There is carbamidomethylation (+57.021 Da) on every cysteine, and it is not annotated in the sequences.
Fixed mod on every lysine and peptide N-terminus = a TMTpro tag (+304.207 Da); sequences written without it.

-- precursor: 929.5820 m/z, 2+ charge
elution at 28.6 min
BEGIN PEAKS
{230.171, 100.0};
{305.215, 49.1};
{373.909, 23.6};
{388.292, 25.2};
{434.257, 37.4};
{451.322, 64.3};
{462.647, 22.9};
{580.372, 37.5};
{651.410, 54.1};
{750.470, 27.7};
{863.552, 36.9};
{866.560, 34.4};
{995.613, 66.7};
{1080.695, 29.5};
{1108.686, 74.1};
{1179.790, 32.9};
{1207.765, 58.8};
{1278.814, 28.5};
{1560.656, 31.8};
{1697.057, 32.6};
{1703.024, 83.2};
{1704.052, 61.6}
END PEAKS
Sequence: EKELVAEK, very high
Modifications: only the fixed ones; Formula: C65[13C]21H147N13[15N]6O24; Error: +5.5 ppm; Backbone bonds with an ion: 7 of 7; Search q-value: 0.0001; Organism: Mus musculus; Observed mass: 1857.149 Da; Residues whose order the peaks leave open: none
Matched peaks: 1108.686 b4, 995.613 b3, 451.322 y1, 1207.765 b5, 651.410 y3, 305.215 tag ion, 580.372 y2, 434.257 b1, 863.552 y5, 866.560 b2, 1080.695 a4, 1278.814 b6, 750.470 y4

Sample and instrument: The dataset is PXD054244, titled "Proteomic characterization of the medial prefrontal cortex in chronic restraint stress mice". Derived from Mus musculus. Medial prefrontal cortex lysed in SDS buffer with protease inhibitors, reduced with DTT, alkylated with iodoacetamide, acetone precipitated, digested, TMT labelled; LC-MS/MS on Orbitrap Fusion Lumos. Experimental condition: material: medial prefrontal cortex. The sample was digested using trypsin. The spectra were recorded on Orbitrap Fusion Lumos.